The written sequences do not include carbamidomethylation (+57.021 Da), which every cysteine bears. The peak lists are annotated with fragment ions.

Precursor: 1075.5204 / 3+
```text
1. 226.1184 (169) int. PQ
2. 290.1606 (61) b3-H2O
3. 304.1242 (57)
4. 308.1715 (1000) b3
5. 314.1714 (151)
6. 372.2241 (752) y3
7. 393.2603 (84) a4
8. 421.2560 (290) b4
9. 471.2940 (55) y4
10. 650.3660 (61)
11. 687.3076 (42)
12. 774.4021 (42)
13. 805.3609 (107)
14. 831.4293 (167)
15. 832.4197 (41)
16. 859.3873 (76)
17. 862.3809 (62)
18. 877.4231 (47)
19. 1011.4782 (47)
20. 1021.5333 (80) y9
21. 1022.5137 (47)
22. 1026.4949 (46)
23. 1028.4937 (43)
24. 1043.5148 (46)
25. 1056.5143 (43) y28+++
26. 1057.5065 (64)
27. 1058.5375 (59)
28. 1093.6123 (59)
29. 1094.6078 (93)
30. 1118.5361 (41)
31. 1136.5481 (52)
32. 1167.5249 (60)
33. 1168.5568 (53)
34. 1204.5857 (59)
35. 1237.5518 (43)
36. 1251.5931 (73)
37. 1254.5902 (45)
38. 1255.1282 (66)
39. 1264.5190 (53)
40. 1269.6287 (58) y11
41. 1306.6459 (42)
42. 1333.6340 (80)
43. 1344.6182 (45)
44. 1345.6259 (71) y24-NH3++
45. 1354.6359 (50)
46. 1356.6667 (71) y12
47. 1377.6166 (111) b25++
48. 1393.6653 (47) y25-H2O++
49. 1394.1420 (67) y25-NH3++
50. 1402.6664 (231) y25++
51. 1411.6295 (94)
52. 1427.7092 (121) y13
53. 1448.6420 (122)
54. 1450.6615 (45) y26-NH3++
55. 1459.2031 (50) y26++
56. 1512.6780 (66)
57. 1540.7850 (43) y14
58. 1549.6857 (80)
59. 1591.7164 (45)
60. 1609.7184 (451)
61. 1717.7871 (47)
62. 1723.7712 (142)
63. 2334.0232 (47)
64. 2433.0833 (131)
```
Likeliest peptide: GHLLPAETYSFTDDHLASTFTYTNAVPQK
Probability correct: 90%
Mods: none; Error: -2.1 ppm; Share of listed intensity explained: 51%; Bond coverage: 10 of 28; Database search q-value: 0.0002; Measured neutral mass: 3223.539 Da; Order taken from the database: H2-L3, P5-H15, T19-F20, T21-A25, P27-K29

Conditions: The sample derives from Pocillopora acuta. Sample conditions: material: whole larvae (pool of 10); time: stage 4 settler. The protein sample was treated with trypsin for digestion. Instrument: Q Exactive HF (fragmentation by HCD).